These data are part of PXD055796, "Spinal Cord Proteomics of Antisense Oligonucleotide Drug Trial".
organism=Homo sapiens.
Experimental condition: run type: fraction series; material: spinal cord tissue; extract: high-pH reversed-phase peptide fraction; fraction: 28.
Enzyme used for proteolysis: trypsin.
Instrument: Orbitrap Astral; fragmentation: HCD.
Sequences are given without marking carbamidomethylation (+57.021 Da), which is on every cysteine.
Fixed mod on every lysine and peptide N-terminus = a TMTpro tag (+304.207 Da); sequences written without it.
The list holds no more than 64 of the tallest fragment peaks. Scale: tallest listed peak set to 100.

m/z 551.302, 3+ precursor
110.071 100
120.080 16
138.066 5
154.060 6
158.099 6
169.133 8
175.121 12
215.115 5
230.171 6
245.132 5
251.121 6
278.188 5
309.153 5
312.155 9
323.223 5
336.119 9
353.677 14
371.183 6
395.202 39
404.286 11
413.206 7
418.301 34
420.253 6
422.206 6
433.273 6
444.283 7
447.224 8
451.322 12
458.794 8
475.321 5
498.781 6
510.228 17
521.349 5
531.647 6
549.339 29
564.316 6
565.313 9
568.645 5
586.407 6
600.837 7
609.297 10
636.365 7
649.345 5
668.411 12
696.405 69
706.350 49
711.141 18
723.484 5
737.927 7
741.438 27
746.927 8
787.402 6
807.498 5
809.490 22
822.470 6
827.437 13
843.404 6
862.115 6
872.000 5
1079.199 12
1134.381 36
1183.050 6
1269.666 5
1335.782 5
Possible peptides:
1) LMFLHPVDYGR (secure)
Formula: C71[13C]7H119N17[15N]2O18S | Calculated mass: 1650.8877 Da | Matched intensity: 57% | Bond coverage: 9 of 10 | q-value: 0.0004 | Protein: Nonsense-mediated mRNA decay factor SMG5 (SMG5, Q9UPR3) | Neutral mass: 1650.884 Da
Fragment assignments: 110.071 (H immonium); 120.080 (F immonium); 175.121 (y1); 215.115 (y2-NH3); 312.155 (int. PVD); 336.119 (int. DYG); 353.677 (y6++); 395.202 (y3); 413.206 (y7-H2O++); 418.301 (b1); 422.206 (y7++); 510.228 (y4); 521.349 (a2); 549.339 (b2); 609.297 (y5); 668.411 (a3); 696.405 (b3); 706.350 (y6); 809.490 (b4); 843.404 (y7)